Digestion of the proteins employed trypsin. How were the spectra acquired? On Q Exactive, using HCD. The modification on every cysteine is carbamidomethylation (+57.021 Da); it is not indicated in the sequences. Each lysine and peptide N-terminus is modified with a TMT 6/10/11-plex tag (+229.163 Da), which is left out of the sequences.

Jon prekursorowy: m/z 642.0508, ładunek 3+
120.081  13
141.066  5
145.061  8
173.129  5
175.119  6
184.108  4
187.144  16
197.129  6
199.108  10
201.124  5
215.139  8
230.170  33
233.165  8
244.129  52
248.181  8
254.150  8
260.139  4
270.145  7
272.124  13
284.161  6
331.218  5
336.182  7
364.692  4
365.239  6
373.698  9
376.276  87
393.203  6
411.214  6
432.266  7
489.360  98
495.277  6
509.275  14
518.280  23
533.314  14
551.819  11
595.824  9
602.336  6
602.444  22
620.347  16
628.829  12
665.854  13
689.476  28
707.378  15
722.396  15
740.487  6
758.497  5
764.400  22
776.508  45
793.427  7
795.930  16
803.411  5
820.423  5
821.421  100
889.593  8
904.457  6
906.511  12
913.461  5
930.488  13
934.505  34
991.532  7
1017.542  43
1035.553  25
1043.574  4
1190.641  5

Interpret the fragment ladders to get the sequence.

With m/z 642.0508 and charge 3+, the precursor has a neutral mass of 1923.131 Da.

Start at 19.018 (water plus a proton) and follow the y series from the C-terminus:
y1 376.276: +357.258 = K(+229.16)
y2 489.360: +113.084 = L/I
y3 602.444: +113.084 = L/I
y4 689.476: +87.032 = S
y5 776.508: +87.032 = S
y6 889.593: +113.085 = L/I
MH+ minus the last y ion: 1034.54 = residues not identified by this step

b series read N-terminus first; origin at a proton (1.007):
b1 331.218: +330.211 = T with the terminal +229.16
b2 432.266: +101.048 = T
b3 533.314: +101.048 = T
b4 620.347: +87.033 = S
b5 707.378: +87.031 = S
b6 764.400: +57.022 = G
b7 821.421: +57.021 = G
b8 934.505: +113.084 = L/I
b9 1035.553: +101.048 = T

The peptide TTTSSGGLTISSLLK is the match, with a theoretical mass of 1923.129 Da. Telling L from I takes more than these masses.

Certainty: confident, 99%
Annotation: 376.276 is y1+, 489.360 is y2+, 602.444 is y3+, 689.476 is y4+, 776.508 is y5+, 889.593 is y6+, 331.218 is b1+, 432.266 is b2+, 533.314 is b3+, 620.347 is b4+, 707.378 is b5+, 764.400 is b6+, 821.421 is b7+, 934.505 is b8+, 1035.553 is b9+, 758.497 is y5-H2O+, 602.336 is b4-H2O+, 803.411 is b7-H2O+, 1017.542 is b9-H2O+, 793.427 is a7+, 906.511 is a8+, 145.061 is SG internal, 173.129 is IS-CO internal, 187.144 is LT-CO internal, 197.129 is LT-H2O internal, 201.124 is IS internal, 215.139 is LT internal, 230.170 is tag ion